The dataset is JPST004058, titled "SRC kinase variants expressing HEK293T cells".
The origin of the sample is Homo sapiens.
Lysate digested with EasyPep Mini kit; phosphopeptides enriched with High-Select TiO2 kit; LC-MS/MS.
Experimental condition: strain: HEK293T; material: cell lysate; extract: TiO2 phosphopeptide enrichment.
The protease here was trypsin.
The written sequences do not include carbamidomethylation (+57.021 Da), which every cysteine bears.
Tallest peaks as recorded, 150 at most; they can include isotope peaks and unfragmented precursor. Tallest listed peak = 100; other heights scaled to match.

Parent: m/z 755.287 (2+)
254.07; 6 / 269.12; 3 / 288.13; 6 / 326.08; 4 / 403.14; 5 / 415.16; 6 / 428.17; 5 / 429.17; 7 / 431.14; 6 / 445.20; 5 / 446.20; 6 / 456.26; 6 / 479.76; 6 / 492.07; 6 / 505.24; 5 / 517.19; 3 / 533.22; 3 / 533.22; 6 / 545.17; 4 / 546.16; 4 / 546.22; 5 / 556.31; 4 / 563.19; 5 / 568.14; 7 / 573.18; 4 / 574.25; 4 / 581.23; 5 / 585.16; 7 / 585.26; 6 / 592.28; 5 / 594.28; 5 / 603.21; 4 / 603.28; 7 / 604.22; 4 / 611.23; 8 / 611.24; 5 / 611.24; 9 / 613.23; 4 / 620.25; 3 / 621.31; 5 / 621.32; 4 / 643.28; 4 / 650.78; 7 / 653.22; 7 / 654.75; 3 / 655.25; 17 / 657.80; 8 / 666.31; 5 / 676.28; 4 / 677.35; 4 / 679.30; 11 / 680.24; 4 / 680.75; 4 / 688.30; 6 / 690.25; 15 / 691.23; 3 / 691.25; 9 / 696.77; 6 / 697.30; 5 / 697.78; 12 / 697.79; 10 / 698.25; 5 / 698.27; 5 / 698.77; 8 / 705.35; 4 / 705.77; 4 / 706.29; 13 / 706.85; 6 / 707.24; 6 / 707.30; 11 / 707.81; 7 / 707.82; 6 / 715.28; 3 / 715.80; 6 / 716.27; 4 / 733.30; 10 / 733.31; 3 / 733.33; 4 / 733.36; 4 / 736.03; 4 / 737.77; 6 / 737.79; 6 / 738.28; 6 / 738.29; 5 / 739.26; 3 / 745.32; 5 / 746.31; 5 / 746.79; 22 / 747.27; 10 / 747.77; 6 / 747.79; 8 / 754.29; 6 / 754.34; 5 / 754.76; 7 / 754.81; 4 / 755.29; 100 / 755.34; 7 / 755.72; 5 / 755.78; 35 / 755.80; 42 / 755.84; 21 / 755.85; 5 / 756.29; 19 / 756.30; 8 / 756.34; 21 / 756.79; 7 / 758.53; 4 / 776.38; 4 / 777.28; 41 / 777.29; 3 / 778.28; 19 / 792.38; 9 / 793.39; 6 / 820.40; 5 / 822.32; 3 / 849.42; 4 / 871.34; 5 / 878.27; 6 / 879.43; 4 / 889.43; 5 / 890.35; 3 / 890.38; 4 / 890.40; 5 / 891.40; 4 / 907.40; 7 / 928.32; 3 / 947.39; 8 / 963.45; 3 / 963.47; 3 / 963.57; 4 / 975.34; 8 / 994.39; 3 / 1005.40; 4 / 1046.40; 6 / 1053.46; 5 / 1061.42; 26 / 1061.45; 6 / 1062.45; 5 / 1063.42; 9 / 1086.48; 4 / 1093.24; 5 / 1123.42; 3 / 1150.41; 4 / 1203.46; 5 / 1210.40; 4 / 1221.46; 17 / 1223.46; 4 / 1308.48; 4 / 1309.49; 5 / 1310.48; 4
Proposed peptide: NSSCGGGISSSSS[Phospho]SR - 35% or NSSCGGGISSSSSS[Phospho]R - 35% or NSSCGGGISSSS[Phospho]SSR - 20% or NSSCGGGISSS[Phospho]SSSR - 10%
Too few site-determining ions to place the modification firmly.
Protein match: Oxysterol-binding protein-related protein 11 (OSBPL11, Q9BXB4) | Taxon: Homo sapiens | Measured neutral mass: 1508.559 Da
Peak assignments (top candidate):
505.24 y5-H3PO4
545.17 b6-H2O
546.16 b6-NH3
563.19 b6
592.28 y6-H3PO4
603.21 y5
611.23 y12²⁺
654.75 y13²⁺
679.30 y7-H3PO4
690.25 y6
698.27 y14²⁺
698.77 y14²⁺ 13C
706.29 parent-H3PO4²⁺
715.28 b8-H2O
716.27 b8-NH3
733.30 b8
746.79 parent-NH3²⁺
755.29 parent²⁺
777.28 y7
778.28 y7 13C
792.38 y8-H3PO4
849.42 y9-H3PO4
890.38 y8
947.39 y9
963.45 y11-H3PO4
994.39 b11
1061.42 y11
1063.42 b12-H2O
1203.46 y12-H2O
1221.46 y12
1308.48 y13
1309.49 y13 13C